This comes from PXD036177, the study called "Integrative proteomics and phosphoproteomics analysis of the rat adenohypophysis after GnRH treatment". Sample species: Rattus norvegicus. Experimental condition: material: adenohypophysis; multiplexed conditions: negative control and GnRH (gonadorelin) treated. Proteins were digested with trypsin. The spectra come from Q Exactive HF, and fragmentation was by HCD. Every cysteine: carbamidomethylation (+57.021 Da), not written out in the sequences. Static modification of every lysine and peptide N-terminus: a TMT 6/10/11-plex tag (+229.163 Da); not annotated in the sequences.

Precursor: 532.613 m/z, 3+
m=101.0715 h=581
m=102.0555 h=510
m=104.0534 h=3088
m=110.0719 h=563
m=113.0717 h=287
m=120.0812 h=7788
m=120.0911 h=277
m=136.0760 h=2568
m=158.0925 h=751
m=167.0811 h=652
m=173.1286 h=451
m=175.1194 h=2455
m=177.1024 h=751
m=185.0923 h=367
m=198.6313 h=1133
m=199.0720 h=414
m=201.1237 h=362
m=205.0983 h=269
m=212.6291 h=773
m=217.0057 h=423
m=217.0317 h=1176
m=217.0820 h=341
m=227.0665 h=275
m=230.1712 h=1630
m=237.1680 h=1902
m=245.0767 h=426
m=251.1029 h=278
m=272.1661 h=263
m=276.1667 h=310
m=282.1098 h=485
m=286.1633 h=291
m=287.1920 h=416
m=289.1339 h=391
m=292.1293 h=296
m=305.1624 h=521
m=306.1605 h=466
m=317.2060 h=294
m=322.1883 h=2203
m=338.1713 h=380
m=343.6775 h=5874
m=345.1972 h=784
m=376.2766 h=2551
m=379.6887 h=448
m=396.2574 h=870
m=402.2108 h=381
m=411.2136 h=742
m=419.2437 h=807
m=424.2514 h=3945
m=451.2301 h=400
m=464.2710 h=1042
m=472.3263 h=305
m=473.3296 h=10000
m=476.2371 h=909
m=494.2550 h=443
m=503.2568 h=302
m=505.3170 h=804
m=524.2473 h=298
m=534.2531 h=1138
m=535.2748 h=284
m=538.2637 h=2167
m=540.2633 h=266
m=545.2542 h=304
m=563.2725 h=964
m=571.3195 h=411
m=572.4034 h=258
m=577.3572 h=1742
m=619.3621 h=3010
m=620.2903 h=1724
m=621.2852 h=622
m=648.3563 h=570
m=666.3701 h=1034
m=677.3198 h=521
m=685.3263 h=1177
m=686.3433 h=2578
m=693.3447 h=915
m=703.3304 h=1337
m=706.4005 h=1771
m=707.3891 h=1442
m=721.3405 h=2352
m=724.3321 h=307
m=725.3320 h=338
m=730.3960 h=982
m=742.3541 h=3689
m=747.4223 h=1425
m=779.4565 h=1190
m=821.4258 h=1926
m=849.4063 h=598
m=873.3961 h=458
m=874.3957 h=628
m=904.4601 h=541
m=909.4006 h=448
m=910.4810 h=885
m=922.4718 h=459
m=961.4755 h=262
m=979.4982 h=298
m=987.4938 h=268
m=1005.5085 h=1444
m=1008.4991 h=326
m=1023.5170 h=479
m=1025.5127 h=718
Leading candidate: GHFDYQSLLMR
Estimated confidence: 0.99
Mods: only the fixed ones | Matched intensity: 39% | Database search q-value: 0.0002 | From protein: Ubiquitin-conjugating enzyme E2 Z (Ube2z, Q3B7D1) | Protein positions: 308-318 | Protein's organism: Rattus norvegicus | Measured neutral mass: 1594.817 Da
Fragment matches: immonium F at 120.0812, b4++ at 343.6775, b2 at 424.2514, immonium M at 104.0534, y5 at 619.3621, b4 at 686.3433, immonium Y at 136.0760, y1 at 175.1194, whole tag at 230.1712, y6 at 747.4223, y6-NH3 at 730.3960, y7 at 910.4810, a2 at 396.2574, y3 at 419.2437, b2++ at 212.6291, y1-NH3 at 158.0925, y8 at 1025.5127, b5 at 849.4063, immonium Q at 101.0715, immonium H at 110.0719, y2 at 306.1605, b1 at 287.1920, b3 at 571.3195, y2-NH3 at 289.1339, b3++ at 286.1633
Probable second peptide in the scan: DMSGTMGFSEFR/3 at m/z 531.91, with y2 at 322.1883, y3 at 451.2301, b2 at 476.2371, y4 at 538.2637, b3 at 563.2725, b4 at 620.2903, y5 at 685.3263, b5 at 721.3405, y6 at 742.3541, y7 at 873.3961, b7 at 909.4006